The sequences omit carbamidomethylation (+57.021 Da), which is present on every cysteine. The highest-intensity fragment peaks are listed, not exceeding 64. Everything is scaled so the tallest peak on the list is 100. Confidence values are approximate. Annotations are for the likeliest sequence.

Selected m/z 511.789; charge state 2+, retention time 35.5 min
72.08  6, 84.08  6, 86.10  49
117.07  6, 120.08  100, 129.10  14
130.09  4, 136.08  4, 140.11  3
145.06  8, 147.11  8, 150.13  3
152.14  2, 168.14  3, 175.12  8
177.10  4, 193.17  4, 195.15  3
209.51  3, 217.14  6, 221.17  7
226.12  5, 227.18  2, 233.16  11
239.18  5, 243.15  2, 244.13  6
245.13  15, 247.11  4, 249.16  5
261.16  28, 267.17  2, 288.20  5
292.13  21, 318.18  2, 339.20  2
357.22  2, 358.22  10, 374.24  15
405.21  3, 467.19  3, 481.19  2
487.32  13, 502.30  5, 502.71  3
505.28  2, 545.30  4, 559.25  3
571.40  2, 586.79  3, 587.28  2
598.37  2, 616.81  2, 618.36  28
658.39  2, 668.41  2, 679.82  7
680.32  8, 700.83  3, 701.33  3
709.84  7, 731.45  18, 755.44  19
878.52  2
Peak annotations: 84.08 K-NH3 immonium; 86.10 L/I immonium; 117.07 a2; 120.08 F immonium; 129.10 y1-H2O; 130.09 y1-NH3; 145.06 b2; 147.11 y1; 217.14 internal LM-CO; 227.18 internal LL; 243.15 y2-H2O; 244.13 y2-NH3; 245.13 internal LM; 261.16 y2; 292.13 b3; 318.18 internal GFL; 358.22 internal LML; 374.24 y3; 405.21 b4; 487.32 y4; 618.36 y5; 731.45 y6; 878.52 y7
Top hit: SGFLMLLNK
Estimated probability: 99%
Close rivals: -
Modified residues: none; Chemical formula: C47H79N11O12S; Calculated monoisotopic mass: 1021.5630 Da; Explained intensity: 68%; Bonds covered: 7 of 8; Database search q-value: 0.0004; From protein: Vitamin K-dependent protein S (PROS1, A0A384D6Q6); Neutral mass: 1021.563 Da

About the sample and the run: Sample from Ursus arctos arctos. Sample conditions: material: blood plasma (EDTA); extract: 50K MWCO filter permeate. Peptides were generated by digestion with trypsin. Instrument: Q Exactive HF (fragmentation by HCD).